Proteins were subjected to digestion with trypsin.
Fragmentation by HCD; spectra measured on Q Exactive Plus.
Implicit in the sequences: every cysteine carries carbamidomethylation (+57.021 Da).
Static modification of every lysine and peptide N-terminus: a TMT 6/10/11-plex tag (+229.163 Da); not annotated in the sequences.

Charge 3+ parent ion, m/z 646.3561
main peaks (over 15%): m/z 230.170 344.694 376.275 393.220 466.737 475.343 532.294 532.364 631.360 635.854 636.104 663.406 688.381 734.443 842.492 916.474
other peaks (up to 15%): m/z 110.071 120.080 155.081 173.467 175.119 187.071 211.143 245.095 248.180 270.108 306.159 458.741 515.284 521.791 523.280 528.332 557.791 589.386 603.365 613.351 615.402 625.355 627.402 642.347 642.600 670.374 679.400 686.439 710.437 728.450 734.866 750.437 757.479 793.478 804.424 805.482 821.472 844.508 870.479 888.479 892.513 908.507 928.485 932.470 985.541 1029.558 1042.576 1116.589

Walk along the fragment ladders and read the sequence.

The 3+ precursor ion, m/z 646.3561, has neutral mass 1936.046 Da.

The y ladder begins at 19.018 (water plus a proton) and is read from the C-terminus:
y1 376.275: +357.257 = K(+229.16)
y2 475.343: +99.068 = V
y3 532.364: +57.021 = G
y4 679.400: +147.036 = M(+15.99)
y5 750.437: +71.037 = A
y6 821.472: +71.035 = A
y7 908.507: +87.035 = S
Subtract the last y ion from the whole peptide (MH+): 1028.55 = an unread stretch

The b ladder begins at 1.007 (a proton) and is read from the N-terminus:
b? 532.294: +531.287 = an unread stretch
b? 631.360: +99.066 = V
b? 688.381: +57.021 = G
b? 916.474: +228.093 = a gap (could be D + L/I, or E + V, or M + P, or N + N, in either order)
b? 1029.558: +113.084 = L/I
b? 1116.589: +87.031 = S

Result: [531.287]VG[228.093]LSAAM[Oxidation]GVK, incomplete where a mass is shown. I and L are not distinguished.

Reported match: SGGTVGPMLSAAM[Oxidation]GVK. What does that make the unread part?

531.287 = [TMT6plex]-SGGT (calculated 531.286)
228.093 = PM (calculated 228.093)
Calculated mass 1936.053 Da; observed 1936.046 Da.

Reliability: 95%
Ions assigned: 376.275: y1; 475.343: y2; 532.364: y3; 679.400: y4; 750.437: y5; 821.472: y6; 908.507: y7; 532.294: b4; 631.360: b5; 688.381: b6; 916.474: b8; 1029.558: b9; 1116.589: b10; 615.402: y4-CH4SO; 686.439: y5-CH4SO; 757.479: y6-CH4SO; 844.508: y7-CH4SO; 613.351: b5-H2O; 670.374: b6-H2O; 603.365: a5; 888.479: a8; 155.081: internal GP; 230.170: tag ion